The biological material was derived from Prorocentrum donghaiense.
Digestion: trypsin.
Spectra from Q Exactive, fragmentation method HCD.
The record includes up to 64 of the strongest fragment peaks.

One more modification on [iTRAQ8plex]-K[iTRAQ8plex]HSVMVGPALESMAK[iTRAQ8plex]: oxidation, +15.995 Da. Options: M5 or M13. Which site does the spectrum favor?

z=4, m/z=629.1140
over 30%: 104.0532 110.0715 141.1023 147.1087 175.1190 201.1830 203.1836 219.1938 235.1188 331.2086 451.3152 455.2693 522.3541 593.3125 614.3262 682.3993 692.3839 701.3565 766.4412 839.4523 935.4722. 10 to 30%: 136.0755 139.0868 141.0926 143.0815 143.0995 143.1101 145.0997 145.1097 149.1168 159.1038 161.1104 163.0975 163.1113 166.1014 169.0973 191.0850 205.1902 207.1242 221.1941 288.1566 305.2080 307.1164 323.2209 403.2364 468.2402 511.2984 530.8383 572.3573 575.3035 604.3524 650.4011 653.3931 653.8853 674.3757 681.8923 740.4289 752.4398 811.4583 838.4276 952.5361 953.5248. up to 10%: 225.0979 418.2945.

b7+++ at 455.2693, b7++ at 682.3993 and b9++ at 766.4412 will fit M5 but will not fit M13. The site is M5, that is, [iTRAQ8plex]-K[iTRAQ8plex]HSVM[Oxidation]VGPALESMAK[iTRAQ8plex].

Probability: 99%
Annotation: 104.0532 [M immonium]; 110.0715 [H immonium]; 403.2364 [b5+++]; 451.3152 [y1+]; 455.2693 [b7+++]; 511.2984 [b9+++]; 522.3541 [y2+]; 530.8383 [b4++]; 604.3524 [b5++]; 653.3931 [y3+]; 653.8853 [b6++]; 682.3993 [b7++]; 740.4289 [y4+]; 766.4412 [b9++]